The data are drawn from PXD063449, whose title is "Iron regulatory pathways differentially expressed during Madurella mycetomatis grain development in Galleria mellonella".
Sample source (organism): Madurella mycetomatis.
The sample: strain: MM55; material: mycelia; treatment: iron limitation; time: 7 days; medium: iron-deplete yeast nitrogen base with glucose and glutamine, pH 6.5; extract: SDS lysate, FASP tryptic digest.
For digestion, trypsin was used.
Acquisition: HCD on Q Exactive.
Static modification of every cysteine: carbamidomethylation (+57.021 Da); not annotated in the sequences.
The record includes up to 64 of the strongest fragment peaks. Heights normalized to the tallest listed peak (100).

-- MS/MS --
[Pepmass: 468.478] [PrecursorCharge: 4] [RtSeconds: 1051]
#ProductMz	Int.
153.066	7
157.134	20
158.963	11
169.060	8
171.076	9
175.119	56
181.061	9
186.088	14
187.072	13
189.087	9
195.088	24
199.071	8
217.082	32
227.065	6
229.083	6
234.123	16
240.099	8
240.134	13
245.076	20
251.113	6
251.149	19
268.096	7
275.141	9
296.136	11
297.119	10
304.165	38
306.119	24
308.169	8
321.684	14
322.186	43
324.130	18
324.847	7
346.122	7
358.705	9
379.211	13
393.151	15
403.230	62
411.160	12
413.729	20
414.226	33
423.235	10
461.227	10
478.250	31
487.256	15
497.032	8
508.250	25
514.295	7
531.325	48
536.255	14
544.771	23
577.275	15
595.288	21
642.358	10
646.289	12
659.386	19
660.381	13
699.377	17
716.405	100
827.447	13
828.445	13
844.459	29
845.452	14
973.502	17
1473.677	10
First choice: ALHGESSTDEQGQKVER 0.99
Formula: C75H123N25O31 | Monoisotopic mass: 1869.8817 Da | Share of listed intensity explained: 82% | Bonds covered: 13 of 16 | From protein: Small ribosomal subunit protein eS1 (RPS1, A0A175WDK0) | Residues: 230-246 | Precursor neutral mass: 1869.883 Da | Specificity: one end was not made by the enzyme
Fragment assignments: y6 716.405, y3 403.230, y1 175.119, y4 531.325, b3 322.186, y2 304.165, y7-NH3^2 414.226, int(ES) 217.082, y8-H2O^2 478.250, y7 844.459, b5 508.250, int(HG) 195.088, int(HGE-H2O) 306.119, y9^2 544.771, b6 595.288, y7-H2O^2 413.729, a2 157.134, int(DE) 245.076, int(LH) 251.149, y5 659.386, int(HGE) 324.130, y6-NH3 699.377, y8 973.502, y8^2 487.256, b6-H2O 577.275, int(QG) 186.088, y9-NH3^2 536.255, y5-NH3^2 321.684, y7-NH3 isotope 828.445, b4 379.211, int(GE) 187.072, y7-NH3 827.447, int(HGES) 411.160, y5-NH3 642.358, y6^2 358.705, int(ST-H2O) 171.076, int(ST) 189.087, int(GE-H2O) 169.060, int(LHG) 308.169, int(ES-H2O) 199.071, y4-NH3 514.295, int(TDE) 346.122, int(DE-H2O) 227.065